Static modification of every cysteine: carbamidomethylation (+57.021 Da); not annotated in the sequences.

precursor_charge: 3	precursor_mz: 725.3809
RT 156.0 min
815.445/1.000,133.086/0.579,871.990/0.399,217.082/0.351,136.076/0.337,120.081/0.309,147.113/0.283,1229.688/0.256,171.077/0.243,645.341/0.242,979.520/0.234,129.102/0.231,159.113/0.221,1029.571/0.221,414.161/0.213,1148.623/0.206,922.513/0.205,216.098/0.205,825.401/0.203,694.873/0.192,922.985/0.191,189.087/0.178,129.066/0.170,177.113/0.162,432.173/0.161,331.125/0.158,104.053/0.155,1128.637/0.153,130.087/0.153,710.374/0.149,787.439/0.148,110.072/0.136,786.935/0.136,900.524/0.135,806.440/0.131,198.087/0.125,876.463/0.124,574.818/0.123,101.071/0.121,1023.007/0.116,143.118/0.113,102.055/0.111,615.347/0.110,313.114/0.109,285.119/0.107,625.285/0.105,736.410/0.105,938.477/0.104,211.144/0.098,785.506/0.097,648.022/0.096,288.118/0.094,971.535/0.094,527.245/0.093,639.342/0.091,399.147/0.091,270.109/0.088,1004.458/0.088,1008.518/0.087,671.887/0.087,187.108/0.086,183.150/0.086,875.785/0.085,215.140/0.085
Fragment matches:
101.07 Imm-Q
102.06 Imm-E
129.10 y1-H2O
130.09 y1-NH3
147.11 y1
159.11 y3++
189.09 a2
198.09 internal NT-H2O
215.14 internal TL
216.10 internal NT
217.08 b2
270.11 internal GTE-H2O
288.12 internal GTE
313.11 b3-H2O
331.13 b3
414.16 b4-H2O
432.17 b4
527.25 b5-H2O
615.35 y11++
671.89 y12++
736.41 y13++
785.51 y7
786.94 y14++
787.44 y14++ isotope
806.44 y15-H2O++
815.45 y15++
871.99 y16++
900.52 y8
922.51 y17++
1029.57 y9
1128.64 y10
1229.69 y11
Proposed sequence: TDNTLGTEITVEDQLARGLK
Match confidence: 99%
Calculated mass: 2173.1226 Da; Precursor error: -0.8 ppm; Intensity explained: 54%; Organism: Homo sapiens; Precursor neutral mass: 2173.121 Da; Order not shown by the fragments: T1-D2, Q14-R17, G18-L19

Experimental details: The sample material stems from Homo sapiens. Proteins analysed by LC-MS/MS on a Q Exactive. The sample: method: Q Exactive, LC-MS/MS. Frag. method: HCD.